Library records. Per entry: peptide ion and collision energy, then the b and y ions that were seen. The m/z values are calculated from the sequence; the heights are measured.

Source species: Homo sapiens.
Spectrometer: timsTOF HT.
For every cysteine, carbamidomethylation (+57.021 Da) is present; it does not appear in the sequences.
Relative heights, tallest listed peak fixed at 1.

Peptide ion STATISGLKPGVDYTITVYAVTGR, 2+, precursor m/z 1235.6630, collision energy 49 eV
```
561.288 <1.00> [b6]
618.309 <0.76> [b7]
666.357 <0.60> [y6]
731.393 <0.49> [b8]
859.488 <0.48> [b9]
979.557 <0.36> [y9]
1227.658 <0.45> [b13]
1611.838 <0.34> [y15]
```

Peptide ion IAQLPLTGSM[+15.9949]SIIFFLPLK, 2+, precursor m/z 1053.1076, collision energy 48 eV
```
260.197 <0.07> [y2]
313.187 <1.00> [b3]
357.250 <0.33> [y3]
426.271 <0.51> [b4]
470.334 <0.08> [y4]
523.324 <0.05> [b5]
617.402 <0.17> [y5]
636.408 <0.17> [b6]
737.456 <0.09> [b7]
764.471 <0.05> [y6]
794.477 <0.06> [b8]
877.555 <0.14> [y7]
881.509 <0.09> [b9]
990.639 <0.04> [y8]
1028.545 <0.05> [b10]
1077.671 <0.07> [y9]
1115.577 <0.04> [b11]
1224.706 <0.04> [y10]
1228.661 <0.03> [b12]
1311.738 <0.12> [y11]
1341.745 <0.07> [b13]
1368.760 <0.06> [y12]
1469.807 <0.11> [y13]
1488.813 <0.05> [b14]
1582.891 <0.07> [y14]
1635.881 <0.05> [b15]
1679.944 <0.05> [y15]
```

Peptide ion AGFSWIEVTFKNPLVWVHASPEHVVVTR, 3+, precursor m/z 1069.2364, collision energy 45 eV
```
363.166 <0.41> [b4]
375.235 <0.78> [y3]
474.303 <0.55> [y4]
616.331 <0.65> [y11 2+]
662.330 <0.56> [b6]
665.865 <0.87> [y12 2+]
758.905 <0.45> [y13 2+]
791.372 <0.48> [b7]
890.441 <0.62> [b8]
913.507 <0.61> [y16 2+]
936.526 <0.37> [y8]
938.493 <0.54> [b16 2+]
970.529 <0.52> [y17 2+]
988.027 <0.33> [b17 2+]
991.488 <0.37> [b9]
1023.558 <0.35> [y9]
1034.576 <0.59> [y18 2+]
1056.557 <0.28> [b18 2+]
1092.075 <0.59> [b19 2+]
1094.595 <0.68> [y10]
1108.110 <1.00> [y19 2+]
1135.591 <0.41> [b20 2+]
1158.634 <0.56> [y20 2+]
1208.168 <0.31> [y21 2+]
1231.654 <0.28> [y11]
1266.652 <0.70> [b11]
1272.690 <0.29> [y22 2+]
1330.723 <0.56> [y12]
1366.703 <0.39> [b24 2+]
```

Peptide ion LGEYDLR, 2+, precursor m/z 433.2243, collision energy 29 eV
```
288.203 <0.48> [y2]
300.155 <0.17> [b3]
403.230 <0.19> [y3]
566.293 <0.21> [y4]
578.246 <0.19> [b5]
695.336 <0.20> [y5]
752.357 <1.00> [y6]
```

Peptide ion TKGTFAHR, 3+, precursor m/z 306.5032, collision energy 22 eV
```
265.645 <0.46> [y4 2+]
312.178 <0.66> [y2]
344.680 <0.45> [y6 2+]
383.215 <0.79> [y3]
408.727 <1.00> [y7 2+]
530.283 <0.89> [y4]
631.331 <0.24> [y5]
688.353 <0.72> [y6]
```

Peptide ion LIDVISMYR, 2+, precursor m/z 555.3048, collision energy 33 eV
```
342.202 <0.76> [b3]
441.271 <0.74> [b4]
469.223 <0.78> [y3]
556.255 <0.41> [y4]
669.339 <0.88> [y5]
768.407 <1.00> [y6]
883.434 <0.51> [y7]
996.518 <0.42> [y8]
```

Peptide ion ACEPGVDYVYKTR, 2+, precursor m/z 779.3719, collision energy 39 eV
```
458.170 <0.45> [b4]
567.325 <1.00> [y4]
614.260 <0.68> [b6]
666.393 <0.39> [y5]
829.457 <0.48> [y6]
944.484 <0.36> [y7]
1043.552 <0.43> [y8]
1100.573 <0.58> [y9]
1197.626 <0.74> [y10]
1326.669 <0.28> [y11]
```

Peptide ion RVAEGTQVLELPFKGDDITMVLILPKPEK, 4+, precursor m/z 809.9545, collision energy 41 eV
```
501.303 <0.31> [y4]
598.356 <0.41> [y5]
598.835 <0.20> [b11 2+]
824.524 <1.00> [y7]
928.481 <0.18> [b17 2+]
937.608 <0.24> [y8]
1036.677 <0.27> [y9]
1083.579 <0.45> [b10]
1198.679 <0.51> [y21 2+]
```

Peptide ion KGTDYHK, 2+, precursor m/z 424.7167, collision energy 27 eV
```
186.124 <0.39> [b2]
284.172 <0.41> [y2]
287.171 <0.43> [b3]
402.198 <0.75> [b4]
447.235 <0.72> [y3]
562.262 <0.24> [y4]
565.262 <0.29> [b5]
663.310 <0.44> [y5]
702.321 <0.35> [b6]
720.331 <1.00> [y6]
```

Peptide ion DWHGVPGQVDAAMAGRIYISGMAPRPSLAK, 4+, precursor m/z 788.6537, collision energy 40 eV
```
302.114 <0.47> [b2]
331.234 <0.43> [y3]
375.172 <0.45> [b7 2+]
439.172 <0.47> [b3]
439.201 <0.36> [b8 2+]
488.735 <0.60> [b9 2+]
496.194 <0.58> [b4]
515.319 <0.21> [y5]
546.249 <0.29> [b10 2+]
557.805 <0.50> [y11 2+]
581.767 <0.47> [b11 2+]
595.262 <0.27> [b5]
617.286 <0.60> [b12 2+]
749.337 <0.60> [b7]
768.473 <0.62> [y7]
839.510 <0.40> [y8]
877.395 <0.59> [b8]
894.501 <0.35> [y17 2+]
960.021 <0.53> [y18 2+]
970.550 <0.29> [y9]
976.464 <0.35> [b9]
995.540 <0.80> [y19 2+]
1019.502 <0.36> [b19 2+]
1027.572 <0.48> [y10]
1031.058 <0.71> [y20 2+]
1088.572 <1.00> [y21 2+]
1091.490 <0.44> [b10]
1091.529 <0.24> [b21 2+]
1114.604 <0.31> [y11]
1138.106 <0.67> [y22 2+]
1162.528 <0.31> [b11]
1202.135 <0.38> [y23 2+]
1230.646 <0.67> [y24 2+]
1279.172 <0.31> [y25 2+]
```

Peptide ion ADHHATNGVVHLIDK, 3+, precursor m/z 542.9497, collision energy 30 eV
```
262.140 <0.53> [y2]
374.162 <0.85> [b7 2+]
375.224 <0.62> [y3]
402.673 <0.85> [b8 2+]
440.766 <0.49> [y8 2+]
461.189 <0.41> [b4]
488.308 <1.00> [y4]
570.271 <0.46> [b11 2+]
625.367 <0.56> [y5]
724.435 <0.48> [y6]
740.868 <0.42> [b14 2+]
804.338 <0.46> [b8]
880.525 <0.34> [y8]
903.407 <0.51> [b9]
994.568 <0.43> [y9]
1002.475 <0.38> [b10]
```

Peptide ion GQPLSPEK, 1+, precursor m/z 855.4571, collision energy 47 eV
```
373.208 <1.00> [y3]
460.240 <0.49> [y4]
483.256 <0.58> [b5]
573.324 <0.26> [y5]
670.377 <0.77> [y6]
```

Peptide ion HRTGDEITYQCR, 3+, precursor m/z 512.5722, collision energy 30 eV
```
284.135 <0.39> [b5 2+]
335.150 <0.23> [y2]
348.657 <0.36> [b6 2+]
405.199 <0.26> [b7 2+]
455.723 <0.39> [b8 2+]
463.208 <0.68> [y3]
567.263 <0.56> [b5]
626.271 <1.00> [y4]
696.306 <0.54> [b6]
727.319 <0.24> [y5]
809.390 <0.16> [b7]
840.403 <0.33> [y6]
910.438 <0.26> [b8]
969.446 <0.12> [y7]
```

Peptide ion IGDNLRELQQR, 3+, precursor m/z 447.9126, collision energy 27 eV
```
431.236 <0.18> [y3]
471.778 <0.23> [y7 2+]
520.280 <0.15> [b9 2+]
528.799 <0.20> [y8 2+]
544.320 <0.15> [y4]
586.313 <0.26> [y9 2+]
614.823 <1.00> [y10 2+]
673.363 <0.11> [y5]
798.410 <0.25> [b7]
911.495 <0.12> [b8]
```